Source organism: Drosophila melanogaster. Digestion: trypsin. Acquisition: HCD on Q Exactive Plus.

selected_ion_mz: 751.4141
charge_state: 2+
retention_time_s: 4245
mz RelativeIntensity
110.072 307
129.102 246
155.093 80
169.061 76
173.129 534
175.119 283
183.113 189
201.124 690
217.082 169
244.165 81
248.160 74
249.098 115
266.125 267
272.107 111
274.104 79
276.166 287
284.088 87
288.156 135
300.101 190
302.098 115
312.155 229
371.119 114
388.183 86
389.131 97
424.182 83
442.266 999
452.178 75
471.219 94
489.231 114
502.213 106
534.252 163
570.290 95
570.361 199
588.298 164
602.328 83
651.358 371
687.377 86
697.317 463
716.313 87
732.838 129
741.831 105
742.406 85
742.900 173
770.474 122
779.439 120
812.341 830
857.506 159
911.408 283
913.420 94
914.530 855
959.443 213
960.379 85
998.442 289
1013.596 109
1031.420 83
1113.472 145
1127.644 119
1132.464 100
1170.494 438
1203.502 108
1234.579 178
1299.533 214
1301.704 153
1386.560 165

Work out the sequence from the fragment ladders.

Precursor m/z 751.4141, charge 2+, neutral mass 1500.814 Da.

Take water plus a proton (19.018) as the start and read the y series from the C-terminus:
y2 248.160: +229.142 = a gap (could be K + T, in either order)
y4 442.266: +194.106 = perhaps P + P
y5 570.361: +128.095 = K
y7 770.474: +200.113 = a gap (could be L/I + S, or T + V, in either order)
y8 857.506: +87.032 = S
y9 914.530: +57.024 = G
y10 1013.596: +99.066 = V
y11 1127.644: +114.048 = N
y13 1301.704: +174.060 = perhaps S + S
Last y ion to MH+: 200.12 = a gap (could be L/I + S, or T + V, in either order)

The b ions, taken from the N-terminus, build up from a proton (1.007):
b2 201.124: +200.117 = a gap (could be L/I + S, or T + V, in either order)
b3 288.156: +87.032 = S
b5 489.231: +201.075 = a gap (could be N + S, in either order)
b6 588.298: +99.067 = V

From b 288.156, y 1127.644 and the neutral mass: 87.03 = S

These singly charged ions give only part of the sequence: (200.117 Da)SSNVGS(200.113 Da)K(194.106 Da)(229.142 Da).

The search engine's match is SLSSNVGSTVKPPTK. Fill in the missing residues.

- SL: calculated 200.116, observed 200.117
- TV: calculated 200.116, observed 200.113
- PP: calculated 194.106, observed 194.106
- TK: calculated 229.143, observed 229.142
Calculated mass 1500.815 Da; observed 1500.814 Da.

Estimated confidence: very high, 99%
Assignments: 442.266 is y4, 914.530 is y9, 201.124 is b2, 173.129 is a2, 651.358 is y13^2, 129.102 is y1-H2O, 570.361 is y5, 183.113 is b2-H2O, 742.900 is parent-NH3^2, 588.298 is b6, 857.506 is y8, 1301.704 is y13, 288.156 is b3, 770.474 is y7, 1127.644 is y11, 489.231 is b5, 1013.596 is y10, 570.290 is b6-H2O, 471.219 is b5-H2O, 388.183 is internal SSNV, 742.406 is parent-H2O^2, 248.160 is y2